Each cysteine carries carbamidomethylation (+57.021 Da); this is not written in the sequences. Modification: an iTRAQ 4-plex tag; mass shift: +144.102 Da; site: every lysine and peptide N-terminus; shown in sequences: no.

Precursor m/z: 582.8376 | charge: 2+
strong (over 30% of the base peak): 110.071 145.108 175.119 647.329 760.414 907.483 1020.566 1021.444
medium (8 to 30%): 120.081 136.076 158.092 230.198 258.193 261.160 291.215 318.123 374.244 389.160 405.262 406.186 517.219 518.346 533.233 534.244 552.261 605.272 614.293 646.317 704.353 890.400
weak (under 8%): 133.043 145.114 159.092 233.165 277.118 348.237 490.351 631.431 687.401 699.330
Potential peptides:
  IFIIQACR, 75%
  LFIIQACR, 25%
Leucine and isoleucine cannot be told apart here.
Observed mass: 1163.661 Da
Matched peaks, assuming the first: y7 907.48; y1 175.12; y5 647.33; tag ion 145.11; y6 760.41; immonium F 120.08; b3 518.35; b1 258.19; y4 534.24; b2 405.26; internal FI 261.16; y2-NH3 318.12; a1 230.20; internal FII 374.24; y1-NH3 158.09; y3-NH3 389.16; y3 406.19; y4-NH3 517.22; b4 631.43; a3 490.35; immonium C(cam) 133.04; internal FI-CO 233.17

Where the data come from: The sample under study is from Mus musculus. Sample conditions: material: sperm; itraq mix: Cmtm4 knockout and wild type. Enzyme used for proteolysis: trypsin. Instrument = Q Exactive.